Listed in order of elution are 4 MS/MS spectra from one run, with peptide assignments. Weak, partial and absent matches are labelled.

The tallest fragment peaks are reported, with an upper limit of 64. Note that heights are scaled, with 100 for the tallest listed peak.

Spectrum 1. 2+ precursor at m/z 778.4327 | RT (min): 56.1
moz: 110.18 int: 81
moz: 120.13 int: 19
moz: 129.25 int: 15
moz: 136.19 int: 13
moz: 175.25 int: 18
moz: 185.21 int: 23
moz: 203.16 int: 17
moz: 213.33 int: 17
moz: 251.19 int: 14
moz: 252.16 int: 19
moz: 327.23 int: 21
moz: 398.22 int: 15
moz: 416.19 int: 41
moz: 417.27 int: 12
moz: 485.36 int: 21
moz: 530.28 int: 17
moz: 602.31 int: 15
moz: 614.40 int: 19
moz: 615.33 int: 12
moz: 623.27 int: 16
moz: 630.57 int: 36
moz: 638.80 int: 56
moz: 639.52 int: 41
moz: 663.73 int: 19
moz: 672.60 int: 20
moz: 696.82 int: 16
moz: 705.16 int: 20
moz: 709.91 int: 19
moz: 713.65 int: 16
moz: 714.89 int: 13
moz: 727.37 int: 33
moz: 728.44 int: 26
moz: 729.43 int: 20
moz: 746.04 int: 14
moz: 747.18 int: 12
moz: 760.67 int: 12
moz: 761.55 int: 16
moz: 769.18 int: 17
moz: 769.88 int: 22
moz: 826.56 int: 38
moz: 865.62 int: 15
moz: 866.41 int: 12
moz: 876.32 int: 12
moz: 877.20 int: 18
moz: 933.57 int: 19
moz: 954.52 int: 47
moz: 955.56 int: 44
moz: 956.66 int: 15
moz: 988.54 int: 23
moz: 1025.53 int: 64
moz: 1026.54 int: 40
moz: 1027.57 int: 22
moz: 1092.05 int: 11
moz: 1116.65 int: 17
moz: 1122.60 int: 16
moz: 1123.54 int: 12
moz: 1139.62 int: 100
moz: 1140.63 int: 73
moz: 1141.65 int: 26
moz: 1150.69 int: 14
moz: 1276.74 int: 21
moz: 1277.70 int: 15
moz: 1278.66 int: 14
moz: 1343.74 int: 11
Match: LVNLQHLDLLNNK and a sodium ion in place of a proton (+21.982 Da), position not fixed by the fragments
How sure: 0.90
Labelled peaks:
moz: 110.18 int: 81 ion: immonium H
moz: 120.13 int: 19 ion: ?
moz: 129.25 int: 15 ion: y1-H2O
moz: 136.19 int: 13 ion: ?
moz: 175.25 int: 18 ion: ?
moz: 185.21 int: 23 ion: a2
moz: 203.16 int: 17 ion: ?
moz: 213.33 int: 17 ion: b2
moz: 251.19 int: 14 ion: ?
moz: 252.16 int: 19 ion: ?
moz: 327.23 int: 21 ion: b3
moz: 398.22 int: 15 ion: ?
moz: 416.19 int: 41 ion: ?
moz: 417.27 int: 12 ion: ?
moz: 485.36 int: 21 ion: ?
moz: 530.28 int: 17 ion: ?
moz: 602.31 int: 15 ion: ?
moz: 614.40 int: 19 ion: ?
moz: 615.33 int: 12 ion: ?
moz: 623.27 int: 16 ion: ?
moz: 630.57 int: 36 ion: ?
moz: 638.80 int: 56 ion: ?
moz: 639.52 int: 41 ion: ?
moz: 663.73 int: 19 ion: ?
moz: 672.60 int: 20 ion: y11(2+)
moz: 696.82 int: 16 ion: ?
moz: 705.16 int: 20 ion: ?
moz: 709.91 int: 19 ion: ?
moz: 713.65 int: 16 ion: ?
moz: 714.89 int: 13 ion: ?
moz: 727.37 int: 33 ion: ?
moz: 728.44 int: 26 ion: ?
moz: 729.43 int: 20 ion: ?
moz: 746.04 int: 14 ion: ?
moz: 747.18 int: 12 ion: ?
moz: 760.67 int: 12 ion: ?
moz: 761.55 int: 16 ion: ?
moz: 769.18 int: 17 ion: ?
moz: 769.88 int: 22 ion: ?
moz: 826.56 int: 38 ion: ?
moz: 865.62 int: 15 ion: ?
moz: 866.41 int: 12 ion: ?
moz: 876.32 int: 12 ion: ?
moz: 877.20 int: 18 ion: ?
moz: 933.57 int: 19 ion: ?
moz: 954.52 int: 47 ion: ?
moz: 955.56 int: 44 ion: ?
moz: 956.66 int: 15 ion: ?
moz: 988.54 int: 23 ion: y8
moz: 1025.53 int: 64 ion: ?
moz: 1026.54 int: 40 ion: ?
moz: 1027.57 int: 22 ion: ?
moz: 1092.05 int: 11 ion: ?
moz: 1116.65 int: 17 ion: y9
moz: 1122.60 int: 16 ion: ?
moz: 1123.54 int: 12 ion: ?
moz: 1139.62 int: 100 ion: ?
moz: 1140.63 int: 73 ion: ?
moz: 1141.65 int: 26 ion: ?
moz: 1150.69 int: 14 ion: ?
moz: 1276.74 int: 21 ion: ?
moz: 1277.70 int: 15 ion: ?
moz: 1278.66 int: 14 ion: ?
moz: 1343.74 int: 11 ion: y11

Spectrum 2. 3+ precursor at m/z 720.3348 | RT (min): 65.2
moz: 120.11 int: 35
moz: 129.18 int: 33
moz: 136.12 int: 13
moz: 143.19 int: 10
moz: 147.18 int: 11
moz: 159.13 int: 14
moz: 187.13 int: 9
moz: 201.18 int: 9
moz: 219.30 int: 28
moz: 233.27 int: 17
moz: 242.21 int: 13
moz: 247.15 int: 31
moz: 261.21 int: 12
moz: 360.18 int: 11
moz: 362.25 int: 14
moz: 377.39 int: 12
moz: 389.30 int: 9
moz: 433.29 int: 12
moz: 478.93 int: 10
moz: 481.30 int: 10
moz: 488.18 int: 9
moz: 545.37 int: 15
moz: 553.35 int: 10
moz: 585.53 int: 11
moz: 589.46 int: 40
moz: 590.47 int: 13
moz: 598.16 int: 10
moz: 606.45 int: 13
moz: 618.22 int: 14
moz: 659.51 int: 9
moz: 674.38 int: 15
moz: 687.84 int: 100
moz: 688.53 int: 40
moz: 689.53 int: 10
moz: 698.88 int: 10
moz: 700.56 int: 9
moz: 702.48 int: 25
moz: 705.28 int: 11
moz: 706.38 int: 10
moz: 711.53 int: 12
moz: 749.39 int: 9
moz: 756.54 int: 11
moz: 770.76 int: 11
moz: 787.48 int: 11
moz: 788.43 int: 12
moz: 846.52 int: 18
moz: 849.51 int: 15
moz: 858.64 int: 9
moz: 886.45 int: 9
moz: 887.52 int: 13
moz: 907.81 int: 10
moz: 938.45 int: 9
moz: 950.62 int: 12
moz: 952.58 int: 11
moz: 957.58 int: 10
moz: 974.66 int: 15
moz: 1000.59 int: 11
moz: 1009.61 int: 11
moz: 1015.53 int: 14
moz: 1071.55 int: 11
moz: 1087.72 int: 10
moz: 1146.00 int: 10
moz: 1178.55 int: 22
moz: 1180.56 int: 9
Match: LDC(cam)TTAGWGSC(cam)TFIGVAAGSK
How sure: 0.90
Bonds covered: 9 of 20 | Termini: one end was not made by the enzyme
Labelled peaks:
moz: 120.11 int: 35 ion: immonium F
moz: 129.18 int: 33 ion: y1-H2O
moz: 136.12 int: 13 ion: ?
moz: 143.19 int: 10 ion: ?
moz: 147.18 int: 11 ion: y1
moz: 159.13 int: 14 ion: immonium W
moz: 187.13 int: 9 ion: ?
moz: 201.18 int: 9 ion: a2
moz: 219.30 int: 28 ion: ?
moz: 233.27 int: 17 ion: ?
moz: 242.21 int: 13 ion: ?
moz: 247.15 int: 31 ion: ?
moz: 261.21 int: 12 ion: ?
moz: 360.18 int: 11 ion: ?
moz: 362.25 int: 14 ion: y4
moz: 377.39 int: 12 ion: ?
moz: 389.30 int: 9 ion: b3
moz: 433.29 int: 12 ion: y5
moz: 478.93 int: 10 ion: ?
moz: 481.30 int: 10 ion: ?
moz: 488.18 int: 9 ion: ?
moz: 545.37 int: 15 ion: ?
moz: 553.35 int: 10 ion: ?
moz: 585.53 int: 11 ion: ?
moz: 589.46 int: 40 ion: y7
moz: 590.47 int: 13 ion: y7 isotope
moz: 598.16 int: 10 ion: ?
moz: 606.45 int: 13 ion: ?
moz: 618.22 int: 14 ion: ?
moz: 659.51 int: 9 ion: ?
moz: 674.38 int: 15 ion: ?
moz: 687.84 int: 100 ion: ?
moz: 688.53 int: 40 ion: ?
moz: 689.53 int: 10 ion: ?
moz: 698.88 int: 10 ion: ?
moz: 700.56 int: 9 ion: ?
moz: 702.48 int: 25 ion: y8
moz: 705.28 int: 11 ion: ?
moz: 706.38 int: 10 ion: ?
moz: 711.53 int: 12 ion: ?
moz: 749.39 int: 9 ion: y15(2+)
moz: 756.54 int: 11 ion: ?
moz: 770.76 int: 11 ion: ?
moz: 787.48 int: 11 ion: ?
moz: 788.43 int: 12 ion: ?
moz: 846.52 int: 18 ion: ?
moz: 849.51 int: 15 ion: y9
moz: 858.64 int: 9 ion: ?
moz: 886.45 int: 9 ion: ?
moz: 887.52 int: 13 ion: b8-H2O
moz: 907.81 int: 10 ion: ?
moz: 938.45 int: 9 ion: ?
moz: 950.62 int: 12 ion: y10
moz: 952.58 int: 11 ion: ?
moz: 957.58 int: 10 ion: ?
moz: 974.66 int: 15 ion: ?
moz: 1000.59 int: 11 ion: ?
moz: 1009.61 int: 11 ion: ?
moz: 1015.53 int: 14 ion: ?
moz: 1071.55 int: 11 ion: ?
moz: 1087.72 int: 10 ion: ?
moz: 1146.00 int: 10 ion: ?
moz: 1178.55 int: 22 ion: ?
moz: 1180.56 int: 9 ion: ?

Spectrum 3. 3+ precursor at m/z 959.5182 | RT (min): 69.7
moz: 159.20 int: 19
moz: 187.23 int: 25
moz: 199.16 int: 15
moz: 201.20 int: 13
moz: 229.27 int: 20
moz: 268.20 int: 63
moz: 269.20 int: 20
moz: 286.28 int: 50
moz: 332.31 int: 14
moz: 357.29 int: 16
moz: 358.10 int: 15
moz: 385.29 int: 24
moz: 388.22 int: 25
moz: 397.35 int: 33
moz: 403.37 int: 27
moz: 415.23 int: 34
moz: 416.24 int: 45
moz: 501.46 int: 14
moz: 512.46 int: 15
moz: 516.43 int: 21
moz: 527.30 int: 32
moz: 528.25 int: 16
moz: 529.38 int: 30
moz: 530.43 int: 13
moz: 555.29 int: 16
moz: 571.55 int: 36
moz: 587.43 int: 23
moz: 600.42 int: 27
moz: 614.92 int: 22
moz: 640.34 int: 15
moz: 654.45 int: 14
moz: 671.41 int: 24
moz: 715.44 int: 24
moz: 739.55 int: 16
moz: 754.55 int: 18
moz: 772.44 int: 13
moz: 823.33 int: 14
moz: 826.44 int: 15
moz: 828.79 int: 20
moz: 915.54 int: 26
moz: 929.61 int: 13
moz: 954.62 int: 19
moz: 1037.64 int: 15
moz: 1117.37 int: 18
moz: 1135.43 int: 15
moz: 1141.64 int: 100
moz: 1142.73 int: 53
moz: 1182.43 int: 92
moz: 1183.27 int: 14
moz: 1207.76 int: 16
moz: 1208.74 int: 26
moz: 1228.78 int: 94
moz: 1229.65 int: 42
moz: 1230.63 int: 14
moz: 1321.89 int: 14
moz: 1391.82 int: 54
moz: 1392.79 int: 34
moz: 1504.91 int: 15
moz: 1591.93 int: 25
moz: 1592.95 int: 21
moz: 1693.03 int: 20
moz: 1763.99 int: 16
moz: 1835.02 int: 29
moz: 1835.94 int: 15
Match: VSVVEPGNFIAATSLYSPESIQAIAK(cam)K
How sure: 0.70
Not ruled out: VSVVEPGNFIAATSLYSPESIQAIAKK(cam), 0.05; other, 0.25
Labelled peaks, assuming the first:
moz: 159.20 int: 19 ion: a2
moz: 187.23 int: 25 ion: b2
moz: 199.16 int: 15 ion: ?
moz: 201.20 int: 13 ion: ?
moz: 229.27 int: 20 ion: ?
moz: 268.20 int: 63 ion: b3-H2O
moz: 269.20 int: 20 ion: ?
moz: 286.28 int: 50 ion: b3
moz: 332.31 int: 14 ion: y2
moz: 357.29 int: 16 ion: a4
moz: 358.10 int: 15 ion: ?
moz: 385.29 int: 24 ion: b4
moz: 388.22 int: 25 ion: ?
moz: 397.35 int: 33 ion: ?
moz: 403.37 int: 27 ion: y3
moz: 415.23 int: 34 ion: ?
moz: 416.24 int: 45 ion: ?
moz: 501.46 int: 14 ion: ?
moz: 512.46 int: 15 ion: ?
moz: 516.43 int: 21 ion: y4
moz: 527.30 int: 32 ion: ?
moz: 528.25 int: 16 ion: ?
moz: 529.38 int: 30 ion: ?
moz: 530.43 int: 13 ion: ?
moz: 555.29 int: 16 ion: ?
moz: 571.55 int: 36 ion: y10(2+)
moz: 587.43 int: 23 ion: y5
moz: 600.42 int: 27 ion: ?
moz: 614.92 int: 22 ion: y11(2+)
moz: 640.34 int: 15 ion: ?
moz: 654.45 int: 14 ion: ?
moz: 671.41 int: 24 ion: ?
moz: 715.44 int: 24 ion: y6
moz: 739.55 int: 16 ion: ?
moz: 754.55 int: 18 ion: ?
moz: 772.44 int: 13 ion: ?
moz: 823.33 int: 14 ion: ?
moz: 826.44 int: 15 ion: ?
moz: 828.79 int: 20 ion: ?
moz: 915.54 int: 26 ion: y8
moz: 929.61 int: 13 ion: b9
moz: 954.62 int: 19 ion: ?
moz: 1037.64 int: 15 ion: ?
moz: 1117.37 int: 18 ion: ?
moz: 1135.43 int: 15 ion: ?
moz: 1141.64 int: 100 ion: y10
moz: 1142.73 int: 53 ion: y10 isotope
moz: 1182.43 int: 92 ion: y22(2+)
moz: 1183.27 int: 14 ion: ?
moz: 1207.76 int: 16 ion: ?
moz: 1208.74 int: 26 ion: ?
moz: 1228.78 int: 94 ion: y11
moz: 1229.65 int: 42 ion: y11 isotope
moz: 1230.63 int: 14 ion: ?
moz: 1321.89 int: 14 ion: ?
moz: 1391.82 int: 54 ion: y12
moz: 1392.79 int: 34 ion: y12 isotope
moz: 1504.91 int: 15 ion: y13
moz: 1591.93 int: 25 ion: y14
moz: 1592.95 int: 21 ion: y14 isotope
moz: 1693.03 int: 20 ion: y15
moz: 1763.99 int: 16 ion: y16
moz: 1835.02 int: 29 ion: y17
moz: 1835.94 int: 15 ion: y17 isotope

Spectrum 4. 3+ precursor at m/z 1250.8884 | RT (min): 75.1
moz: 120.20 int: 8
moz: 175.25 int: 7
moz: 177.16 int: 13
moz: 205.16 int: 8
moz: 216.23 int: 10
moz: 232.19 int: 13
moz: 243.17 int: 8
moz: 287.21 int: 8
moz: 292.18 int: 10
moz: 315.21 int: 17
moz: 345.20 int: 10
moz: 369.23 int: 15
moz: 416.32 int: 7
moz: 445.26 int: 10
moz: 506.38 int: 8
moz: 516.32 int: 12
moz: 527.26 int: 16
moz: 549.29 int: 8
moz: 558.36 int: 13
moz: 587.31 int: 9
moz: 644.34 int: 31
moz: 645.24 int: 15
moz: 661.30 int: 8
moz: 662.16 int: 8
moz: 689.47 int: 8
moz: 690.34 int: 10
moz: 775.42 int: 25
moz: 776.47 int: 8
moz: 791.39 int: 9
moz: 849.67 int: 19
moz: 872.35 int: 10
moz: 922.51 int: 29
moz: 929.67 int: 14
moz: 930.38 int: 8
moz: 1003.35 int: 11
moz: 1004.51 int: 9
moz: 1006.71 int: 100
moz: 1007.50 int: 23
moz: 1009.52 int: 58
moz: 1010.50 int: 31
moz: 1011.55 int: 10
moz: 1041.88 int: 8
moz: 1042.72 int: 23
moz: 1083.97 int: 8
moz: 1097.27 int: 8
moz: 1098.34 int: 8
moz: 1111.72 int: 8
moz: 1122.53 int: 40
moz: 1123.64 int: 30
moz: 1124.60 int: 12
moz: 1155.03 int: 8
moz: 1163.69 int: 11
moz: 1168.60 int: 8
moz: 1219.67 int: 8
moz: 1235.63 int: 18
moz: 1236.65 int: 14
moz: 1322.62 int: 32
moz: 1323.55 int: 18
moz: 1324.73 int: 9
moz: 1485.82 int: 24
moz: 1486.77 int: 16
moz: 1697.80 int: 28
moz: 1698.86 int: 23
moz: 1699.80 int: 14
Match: GFSQEELETC(cam)MINQAPGC(cam)PDYSILSFMGAFHGR at M+1
How sure: 0.90
Bonds covered: 22 of 32
Labelled peaks:
moz: 120.20 int: 8 ion: immonium F
moz: 175.25 int: 7 ion: y1
moz: 177.16 int: 13 ion: a2
moz: 205.16 int: 8 ion: b2
moz: 216.23 int: 10 ion: ?
moz: 232.19 int: 13 ion: y2
moz: 243.17 int: 8 ion: ?
moz: 287.21 int: 8 ion: ?
moz: 292.18 int: 10 ion: b3
moz: 315.21 int: 17 ion: ?
moz: 345.20 int: 10 ion: ?
moz: 369.23 int: 15 ion: y3
moz: 416.32 int: 7 ion: ?
moz: 445.26 int: 10 ion: ?
moz: 506.38 int: 8 ion: ?
moz: 516.32 int: 12 ion: y4
moz: 527.26 int: 16 ion: ?
moz: 549.29 int: 8 ion: b5
moz: 558.36 int: 13 ion: ?
moz: 587.31 int: 9 ion: y5
moz: 644.34 int: 31 ion: y6
moz: 645.24 int: 15 ion: y6 isotope
moz: 661.30 int: 8 ion: b6-NH3
moz: 662.16 int: 8 ion: ?
moz: 689.47 int: 8 ion: ?
moz: 690.34 int: 10 ion: ?
moz: 775.42 int: 25 ion: y7
moz: 776.47 int: 8 ion: y7 isotope
moz: 791.39 int: 9 ion: b7
moz: 849.67 int: 19 ion: y15(2+)
moz: 872.35 int: 10 ion: ?
moz: 922.51 int: 29 ion: y8
moz: 929.67 int: 14 ion: y16(2+)
moz: 930.38 int: 8 ion: ?
moz: 1003.35 int: 11 ion: ?
moz: 1004.51 int: 9 ion: ?
moz: 1006.71 int: 100 ion: y18(2+)
moz: 1007.50 int: 23 ion: ?
moz: 1009.52 int: 58 ion: y9
moz: 1010.50 int: 31 ion: y9 isotope
moz: 1011.55 int: 10 ion: ?
moz: 1041.88 int: 8 ion: y19(2+)
moz: 1042.72 int: 23 ion: ?
moz: 1083.97 int: 8 ion: ?
moz: 1097.27 int: 8 ion: y20-H2O(2+)
moz: 1098.34 int: 8 ion: ?
moz: 1111.72 int: 8 ion: ?
moz: 1122.53 int: 40 ion: y10
moz: 1123.64 int: 30 ion: y10 isotope
moz: 1124.60 int: 12 ion: ?
moz: 1155.03 int: 8 ion: ?
moz: 1163.69 int: 11 ion: ?
moz: 1168.60 int: 8 ion: ?
moz: 1219.67 int: 8 ion: y22(2+)
moz: 1235.63 int: 18 ion: y11
moz: 1236.65 int: 14 ion: y11 isotope
moz: 1322.62 int: 32 ion: y12
moz: 1323.55 int: 18 ion: y12 isotope
moz: 1324.73 int: 9 ion: ?
moz: 1485.82 int: 24 ion: y13
moz: 1486.77 int: 16 ion: y13 isotope
moz: 1697.80 int: 28 ion: y15
moz: 1698.86 int: 23 ion: y15 isotope
moz: 1699.80 int: 14 ion: ?

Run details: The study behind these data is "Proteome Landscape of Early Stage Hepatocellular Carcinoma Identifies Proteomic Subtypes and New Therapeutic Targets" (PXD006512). The sample was prepared from Homo sapiens. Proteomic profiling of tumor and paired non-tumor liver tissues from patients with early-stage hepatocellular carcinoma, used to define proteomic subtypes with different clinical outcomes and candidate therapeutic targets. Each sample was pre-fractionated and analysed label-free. Digested with trypsin. Recorded with HCD fragmentation (instrument: Orbitrap Fusion). Fragment m/z values are accurate only to about 0.5.